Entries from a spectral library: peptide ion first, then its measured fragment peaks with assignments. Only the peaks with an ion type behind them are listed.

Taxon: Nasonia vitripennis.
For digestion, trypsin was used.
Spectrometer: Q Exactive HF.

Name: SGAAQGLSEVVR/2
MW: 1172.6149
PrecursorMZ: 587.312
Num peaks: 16
84.045 15 imm E-H2O
86.097 100 imm L/I
101.071 24 imm Q
102.055 10 imm E
145.060 23 b2
175.119 40 y1
200.103 17 internal-GAA
216.097 75 b3
287.134 23 b4
435.244 10 y8-H2O 2+
589.332 27 y5
702.419 14 y6
759.435 87 y7
870.468 11 y8-NH3
887.493 35 y8
958.529 13 y9
Match probability: 99%